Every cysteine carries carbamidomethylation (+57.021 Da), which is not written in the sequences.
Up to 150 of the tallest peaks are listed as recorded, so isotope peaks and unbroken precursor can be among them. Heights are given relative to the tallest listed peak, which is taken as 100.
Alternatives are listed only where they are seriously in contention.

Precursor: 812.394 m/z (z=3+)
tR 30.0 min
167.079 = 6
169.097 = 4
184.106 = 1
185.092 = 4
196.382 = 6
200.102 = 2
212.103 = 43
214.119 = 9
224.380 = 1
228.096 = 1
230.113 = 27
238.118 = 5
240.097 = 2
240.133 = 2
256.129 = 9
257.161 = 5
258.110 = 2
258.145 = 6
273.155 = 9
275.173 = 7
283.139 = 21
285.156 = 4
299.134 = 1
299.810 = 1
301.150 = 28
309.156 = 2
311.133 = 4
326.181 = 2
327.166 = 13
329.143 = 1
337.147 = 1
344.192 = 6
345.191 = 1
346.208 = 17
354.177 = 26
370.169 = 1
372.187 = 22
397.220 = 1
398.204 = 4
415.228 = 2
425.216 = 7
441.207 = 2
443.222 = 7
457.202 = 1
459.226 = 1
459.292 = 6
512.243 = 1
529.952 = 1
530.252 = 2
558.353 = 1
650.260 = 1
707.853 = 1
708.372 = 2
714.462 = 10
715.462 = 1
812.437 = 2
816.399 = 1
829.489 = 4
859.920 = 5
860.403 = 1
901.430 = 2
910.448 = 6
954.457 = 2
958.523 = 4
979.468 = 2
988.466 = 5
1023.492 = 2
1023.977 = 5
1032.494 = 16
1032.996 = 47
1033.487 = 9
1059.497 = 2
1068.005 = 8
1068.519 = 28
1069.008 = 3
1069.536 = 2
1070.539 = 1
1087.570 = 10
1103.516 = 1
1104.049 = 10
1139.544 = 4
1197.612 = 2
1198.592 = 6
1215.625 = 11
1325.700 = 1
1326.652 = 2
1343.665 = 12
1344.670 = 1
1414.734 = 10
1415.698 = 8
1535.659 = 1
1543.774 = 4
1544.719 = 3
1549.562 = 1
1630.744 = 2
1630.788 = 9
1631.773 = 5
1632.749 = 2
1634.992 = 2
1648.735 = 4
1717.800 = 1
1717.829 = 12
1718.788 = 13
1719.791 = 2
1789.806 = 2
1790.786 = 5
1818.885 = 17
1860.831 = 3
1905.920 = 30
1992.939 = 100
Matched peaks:
200.102	internal-AQ
212.103	b3-H2O
214.119	internal-AAA
230.113	b3
240.097	internal-QE-H2O
257.161	y2-H2O
258.110	internal-QE
258.145	y2-NH3
273.155	a4
275.173	y2
283.139	b4-H2O
285.156	internal-AAAA
301.150	b4
311.133	internal-EAQ-H2O
329.143	internal-EAQ
344.192	a5
346.208	y3
354.177	b5-H2O
372.187	b5
415.228	a6
425.216	b6-H2O
443.222	b6
457.202	internal-EAQQ
459.292	y4
512.243	b7-H2O
530.252	b7
558.353	y5
707.853	y12(2+)
714.462	y6
715.462	y6+i
829.489	y7
901.430	y16-NH3(2+)
958.523	y8
988.466	y18-NH3(2+)
1023.492	y19-H2O(2+)
1023.977	y19-NH3(2+)
1032.494	y19(2+)
1059.497	y20-NH3(2+)
1068.005	y20(2+)
1087.570	y9
1103.516	y21(2+)
1197.612	y10-H2O
1198.592	y10-NH3
1215.625	y10
1325.700	y11-H2O
1326.652	y11-NH3
1343.665	y11
1344.670	y11+i
1414.734	y12
1543.774	y13
1630.788	y14
1717.829	y15
1818.885	y16
1905.920	y17
1992.939	y18
Candidate sequences:
  ASAAAASSTSSEAQQEEDRVLAQK (prob. 99%)
Elemental formula: C97H163N31O42
Calculated mass: 2434.1572 Da
Matched intensity: 69%
Backbone bonds with an ion: 20 of 23
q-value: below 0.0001
Order taken from the database: A1-A3, Q23-K24

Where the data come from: Organism: Sordaria macrospora. Experimental condition: strain: R19027 (wild type); genotype: wild type; genome: PRJNA391581; material: mycelium; time: 7 days; medium: BMM liquid medium; method: trypsin digestion, pH 8. Proteolysis was carried out with trypsin.